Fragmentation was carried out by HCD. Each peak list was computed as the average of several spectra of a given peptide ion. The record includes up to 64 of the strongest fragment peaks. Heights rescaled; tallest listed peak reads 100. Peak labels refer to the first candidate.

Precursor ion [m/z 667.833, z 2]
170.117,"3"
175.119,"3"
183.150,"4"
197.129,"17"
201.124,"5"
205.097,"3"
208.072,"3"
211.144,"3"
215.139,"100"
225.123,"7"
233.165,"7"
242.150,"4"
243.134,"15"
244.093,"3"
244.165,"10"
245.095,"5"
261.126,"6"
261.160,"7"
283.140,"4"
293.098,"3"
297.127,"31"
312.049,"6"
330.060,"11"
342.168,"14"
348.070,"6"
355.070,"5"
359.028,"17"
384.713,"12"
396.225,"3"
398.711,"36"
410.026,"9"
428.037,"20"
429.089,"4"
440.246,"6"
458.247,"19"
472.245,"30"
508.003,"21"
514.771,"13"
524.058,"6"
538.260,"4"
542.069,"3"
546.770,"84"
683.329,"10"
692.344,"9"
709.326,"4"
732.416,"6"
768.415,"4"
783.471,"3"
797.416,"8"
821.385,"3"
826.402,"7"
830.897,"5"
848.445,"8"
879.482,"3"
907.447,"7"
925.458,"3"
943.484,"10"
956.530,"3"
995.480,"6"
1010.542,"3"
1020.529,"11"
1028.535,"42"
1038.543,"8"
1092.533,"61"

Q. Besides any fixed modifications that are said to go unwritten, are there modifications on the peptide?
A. Yes, it bears oxidation on M4.

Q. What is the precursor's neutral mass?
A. Applying (m/z − 1.00728) × 2 yields 1333.651 Da.

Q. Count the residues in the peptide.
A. 11 residues in total.

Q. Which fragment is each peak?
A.
183.150 int. IP-CO
211.144 int. IP
215.139 a2
225.123 b2-H2O
233.165 int. LF-CO
242.150 int. QL
243.134 b2
245.095 int. PM[Oxidation]
261.160 int. LF
283.140 int. PGQ
297.127 y2
396.225 int. PGQL
514.771 y9-CH4SO^2+
546.770 y9^2+
683.329 int. PM[Oxidation]RPGQ
692.344 y6
848.445 y7
907.447 b8-H2O
925.458 b8
995.480 y8
1010.542 a9
1020.529 b9-H2O
1028.535 y9-CH4SO
1038.543 b9
1092.533 y9

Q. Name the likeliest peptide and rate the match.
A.
  EIPM[Oxidation]RPGQLFM: confident, 99%

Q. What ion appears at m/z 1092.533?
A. m/z 1092.533 is labelled y9, which refers to the last 9 residues (PMRPGQLFM), charge 1+.